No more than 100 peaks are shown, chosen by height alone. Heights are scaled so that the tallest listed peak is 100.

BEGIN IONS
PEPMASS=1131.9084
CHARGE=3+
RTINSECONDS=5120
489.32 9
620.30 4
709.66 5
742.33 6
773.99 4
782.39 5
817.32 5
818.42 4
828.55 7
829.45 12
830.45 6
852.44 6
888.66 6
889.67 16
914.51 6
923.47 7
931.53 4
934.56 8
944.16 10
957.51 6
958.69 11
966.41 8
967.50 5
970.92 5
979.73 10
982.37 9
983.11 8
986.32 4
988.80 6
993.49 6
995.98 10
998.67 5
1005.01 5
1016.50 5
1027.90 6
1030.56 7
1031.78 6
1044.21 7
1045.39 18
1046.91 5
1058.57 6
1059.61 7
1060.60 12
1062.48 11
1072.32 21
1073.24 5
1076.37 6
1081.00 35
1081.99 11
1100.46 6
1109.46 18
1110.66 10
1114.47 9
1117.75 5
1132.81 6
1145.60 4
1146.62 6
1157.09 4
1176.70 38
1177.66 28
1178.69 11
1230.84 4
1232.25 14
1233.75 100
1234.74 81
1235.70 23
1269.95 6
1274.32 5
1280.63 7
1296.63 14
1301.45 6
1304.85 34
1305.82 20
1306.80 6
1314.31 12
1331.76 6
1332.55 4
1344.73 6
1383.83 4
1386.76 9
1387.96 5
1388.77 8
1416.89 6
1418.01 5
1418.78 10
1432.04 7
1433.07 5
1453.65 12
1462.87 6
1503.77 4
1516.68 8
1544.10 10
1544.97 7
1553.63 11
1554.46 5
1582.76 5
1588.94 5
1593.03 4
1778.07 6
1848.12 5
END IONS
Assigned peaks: none
Potential peptides: unassigned

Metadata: Derived from Cutibacterium granulosum DSM 20700. The peptides come from proteins digested with trypsin. Mass spectrometer: Orbitrap Fusion Lumos. Fragmentation method: CID. MS2 resolution: low (0.5 m/z tolerance).